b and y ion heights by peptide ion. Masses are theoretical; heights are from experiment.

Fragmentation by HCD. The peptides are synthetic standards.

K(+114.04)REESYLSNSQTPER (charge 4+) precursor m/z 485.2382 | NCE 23
175.119 6 y1
201.111 18 y3^2+
251.635 8 y4^2+
304.162 3 y2
315.664 2 y5^2+
329.169 4 b4^2+
359.180 7 y6^2+
372.685 6 b5^2+
401.214 100 y3
416.201 4 y7^2+
436.877 26 b10^3+
454.217 21 b6^2+
502.262 85 y4
510.759 37 b7^2+
513.246 14 b12^3+
554.275 33 b8^2+
597.791 3 y10^2+
611.297 30 b9^2+
630.321 22 y5
654.813 28 b10^2+
657.331 3 b4
717.353 7 y6
718.842 13 b11^2+
744.363 7 b5
769.366 4 b12^2+
907.427 14 b6
1020.511 7 b7
1107.543 3 b8

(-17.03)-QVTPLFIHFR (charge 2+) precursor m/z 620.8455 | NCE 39
175.119 28 y1
211.108 7 b2
312.155 21 b3
322.187 25 y2
360.203 6 y5^2+
409.208 12 b4
416.745 5 y6^2+
459.246 59 y3
460.255 10 b8^2+
465.271 14 y7^2+
522.292 7 b5
572.330 57 y4
669.361 2 b6
719.399 100 y5
832.483 38 y6
929.536 54 y7
1030.583 2 y8

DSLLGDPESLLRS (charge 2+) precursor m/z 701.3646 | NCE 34
203.066 10 b2
262.151 4 y2
316.150 23 b3
375.235 3 y3
401.227 7 y7^2+
429.234 3 b4
488.319 2 y4
575.351 9 y5
704.394 2 y6
801.446 100 y7
916.473 8 y8
973.495 45 y9
1086.579 16 y10

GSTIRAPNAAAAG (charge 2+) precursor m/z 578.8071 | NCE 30
145.061 1 b2
147.076 24 y2
218.114 12 y3
289.151 2 y4
399.217 4 b8^2+
399.714 1 y9^2+
434.735 52 b9^2+
456.257 17 y10^2+
470.254 100 b10^2+
505.773 60 b11^2+
515.294 9 b5
541.291 9 b12^2+
571.283 1 y7
586.331 11 b6
683.383 1 b7
797.426 7 b8
798.422 6 y9
868.464 20 b9
911.506 7 y10
939.501 37 b10
1010.538 24 b11

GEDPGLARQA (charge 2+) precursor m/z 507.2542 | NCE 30
187.071 26 b2
218.114 2 y2
302.098 17 b3
356.709 100 y7^2+
374.215 6 y3
399.151 1 b4
414.222 12 y8^2+
445.252 29 y4
456.173 2 b5
558.336 9 y5
569.257 4 b6
615.357 26 y6
640.294 1 b7
712.410 57 y7
796.395 1 b8
827.437 11 y8

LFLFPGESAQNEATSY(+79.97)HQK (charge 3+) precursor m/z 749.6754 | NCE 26
261.160 24 b2
374.244 17 b3
521.312 3 b4
722.299 2 y12^2+
742.292 2 y5
786.820 1 y13^2+
815.331 5 y14^2+
843.340 3 y6
863.857 100 y15^2+
914.377 2 y7
937.391 26 y16^2+
993.933 17 y17^2+
1067.468 2 y18^2+
1157.462 1 y9

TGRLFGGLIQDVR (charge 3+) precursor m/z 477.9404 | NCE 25
175.119 5 y1
259.140 6 y4^2+
274.187 38 y2
315.682 22 y5^2+
345.190 3 b7^2+
372.224 1 y6^2+
389.214 23 y3
401.732 13 b8^2+
428.262 1 b4
458.274 2 b9^2+
517.273 100 y4
575.330 4 b5
630.357 43 y5
632.352 5 b6
665.883 4 y12^2+
689.373 37 b7
743.441 2 y6
800.462 1 y7
802.457 92 b8
857.484 2 y8
915.541 10 b9

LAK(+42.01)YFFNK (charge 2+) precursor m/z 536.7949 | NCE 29
147.113 20 y1
185.128 39 b2
261.156 29 y2
355.234 68 b3
408.224 32 y3
444.734 51 y6^2+
480.253 24 y7^2+
518.297 10 b4
555.293 49 y4
665.366 7 b5
718.356 100 y5
812.434 4 b6
888.461 98 y6
959.499 72 y7

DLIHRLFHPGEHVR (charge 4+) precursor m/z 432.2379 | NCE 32
175.119 17 y1
206.127 4 y3^2+
229.118 11 b2
240.134 1 b4^2+
274.187 7 y2
299.159 4 y5^2+
318.185 2 b5^2+
347.685 100 y6^2+
374.727 2 b6^2+
411.246 13 y3
416.215 2 y7^2+
416.563 4 y10^3+
462.250 32 y11^3+
499.944 39 y12^3+
516.791 4 b8^2+
537.639 2 y13^3+
540.289 10 y4
546.291 2 y9^2+
597.310 33 y5
624.341 2 y10^2+
635.362 2 b5
692.871 5 y11^2+
694.363 37 y6
748.446 1 b6
895.515 5 b7

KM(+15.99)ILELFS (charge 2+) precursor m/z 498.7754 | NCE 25
106.050 14 y1
253.118 26 y2
316.178 1 b5^2+
366.202 2 y3
372.720 6 b6^2+
389.222 3 b3
446.254 7 b7^2+
495.245 1 y4
502.306 4 b4
631.348 21 b5
744.432 100 b6
891.501 19 b7

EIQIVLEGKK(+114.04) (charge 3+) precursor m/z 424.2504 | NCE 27
243.134 31 b2
261.156 27 y1
344.703 21 y5^2+
371.193 26 b3
389.251 34 y2
446.272 80 y3
484.277 21 b4
505.798 40 b9^2+
575.315 84 y4
688.399 100 y5
787.467 32 y6